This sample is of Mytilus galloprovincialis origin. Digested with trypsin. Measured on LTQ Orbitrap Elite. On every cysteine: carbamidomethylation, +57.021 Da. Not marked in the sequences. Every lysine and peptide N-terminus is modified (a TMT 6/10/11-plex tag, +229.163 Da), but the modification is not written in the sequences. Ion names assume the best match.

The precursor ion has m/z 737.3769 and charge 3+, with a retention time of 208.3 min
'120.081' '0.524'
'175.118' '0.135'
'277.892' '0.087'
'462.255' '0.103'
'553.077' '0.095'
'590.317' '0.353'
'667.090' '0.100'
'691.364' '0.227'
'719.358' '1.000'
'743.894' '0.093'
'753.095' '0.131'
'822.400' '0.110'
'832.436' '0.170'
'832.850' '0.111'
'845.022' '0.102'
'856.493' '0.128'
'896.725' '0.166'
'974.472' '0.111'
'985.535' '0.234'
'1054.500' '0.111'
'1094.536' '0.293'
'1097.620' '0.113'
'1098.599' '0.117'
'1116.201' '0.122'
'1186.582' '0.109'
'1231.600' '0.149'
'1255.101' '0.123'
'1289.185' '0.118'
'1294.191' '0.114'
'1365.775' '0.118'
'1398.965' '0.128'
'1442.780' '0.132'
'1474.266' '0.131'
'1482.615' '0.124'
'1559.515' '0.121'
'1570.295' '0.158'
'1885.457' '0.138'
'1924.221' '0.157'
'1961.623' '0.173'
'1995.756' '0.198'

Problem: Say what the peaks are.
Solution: 175.118 = y1 +R, 856.493 = y7, 985.535 = y8 +E, 1231.600 = y10 +DM, 462.255 = b2 +TM, 590.317 = b3 +Q, 719.358 = b4 +E, 832.436 = b5 +I, 1094.536 = b7 +FD, 691.364 = a4, 120.081 = imm F

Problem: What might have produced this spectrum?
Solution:
- TMQEIFDMENNINLLR 99%

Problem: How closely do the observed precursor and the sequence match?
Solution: The m/z should be 737.3764 in theory, so the error is +0.7 ppm.

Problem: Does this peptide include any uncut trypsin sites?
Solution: No missed cleavages.

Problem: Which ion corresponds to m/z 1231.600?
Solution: The ion y10 gives the peak at m/z 1231.600; it corresponds to the last 10 residues (DMENNINLLR), charge 1+.